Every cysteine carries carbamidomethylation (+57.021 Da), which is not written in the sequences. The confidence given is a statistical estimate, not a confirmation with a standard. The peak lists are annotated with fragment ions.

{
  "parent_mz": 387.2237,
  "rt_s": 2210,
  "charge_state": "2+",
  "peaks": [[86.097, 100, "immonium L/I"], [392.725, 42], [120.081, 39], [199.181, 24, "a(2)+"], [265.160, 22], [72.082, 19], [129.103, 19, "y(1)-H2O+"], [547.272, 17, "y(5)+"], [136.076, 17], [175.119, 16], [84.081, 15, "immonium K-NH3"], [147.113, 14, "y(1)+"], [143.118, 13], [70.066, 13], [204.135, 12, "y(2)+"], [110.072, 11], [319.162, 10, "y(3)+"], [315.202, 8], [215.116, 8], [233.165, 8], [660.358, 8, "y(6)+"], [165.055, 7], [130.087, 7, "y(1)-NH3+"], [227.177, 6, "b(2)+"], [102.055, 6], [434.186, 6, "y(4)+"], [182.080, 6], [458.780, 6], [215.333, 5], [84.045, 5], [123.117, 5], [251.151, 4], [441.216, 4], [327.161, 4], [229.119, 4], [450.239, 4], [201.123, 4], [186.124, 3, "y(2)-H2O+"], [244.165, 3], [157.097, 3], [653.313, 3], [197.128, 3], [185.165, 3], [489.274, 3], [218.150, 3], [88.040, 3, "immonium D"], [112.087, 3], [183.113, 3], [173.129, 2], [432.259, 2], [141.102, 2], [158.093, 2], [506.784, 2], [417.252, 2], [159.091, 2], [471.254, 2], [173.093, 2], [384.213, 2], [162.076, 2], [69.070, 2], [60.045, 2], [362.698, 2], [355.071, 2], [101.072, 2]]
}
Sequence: LLLDDGK
Match confidence: less likely
Not ruled out: LLDLDGK (less likely); LLLDGDK (less likely)
The evidence is split between these peptides.
Precursor neutral mass: 772.433 Da

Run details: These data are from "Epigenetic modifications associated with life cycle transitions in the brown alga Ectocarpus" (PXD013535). Source organism: Ectocarpus siliculosus. Sample details: strain: Ec32; material: histones from isolated nuclei; extract: acid-extracted histones, SDS-PAGE gel band, protease digest. The proteins were cleaved with trypsin. Fragment spectra were generated by HCD and measured on Q Exactive HF-X.